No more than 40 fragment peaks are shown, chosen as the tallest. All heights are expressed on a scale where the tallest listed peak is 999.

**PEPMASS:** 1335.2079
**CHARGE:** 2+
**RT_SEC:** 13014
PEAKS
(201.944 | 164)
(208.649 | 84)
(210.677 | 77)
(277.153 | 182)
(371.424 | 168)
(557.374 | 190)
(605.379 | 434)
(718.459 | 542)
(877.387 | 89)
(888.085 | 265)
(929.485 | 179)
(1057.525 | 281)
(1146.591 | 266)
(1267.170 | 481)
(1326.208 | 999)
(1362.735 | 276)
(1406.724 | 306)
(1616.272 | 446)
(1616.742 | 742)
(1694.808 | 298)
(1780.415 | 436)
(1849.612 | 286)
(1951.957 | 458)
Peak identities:
  557.37 y5
  929.49 y8
  1951.96 y19
  605.38 b6
  718.46 b7
  1362.74 b14
  1326.21 parent-H2O(2+)
Peptide matches:
* HGLALLLGSTANDVLHGAPC[Carbamidomethyl]DVLAVR: 0.60
* none of these: 0.40
Neutral mass: 2668.401 Da

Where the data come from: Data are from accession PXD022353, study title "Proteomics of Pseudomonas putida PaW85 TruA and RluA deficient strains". The sample comes from Pseudomonas putida KT2440. Conditions of this sample: strain: PaW85 (KT2440 isogenic); material: whole cells; genotype: truA deletion; medium: M9 glucose + casamino acids; time: mid-log phase. The digest was prepared with trypsin. Spectra were acquired on LTQ Orbitrap XL.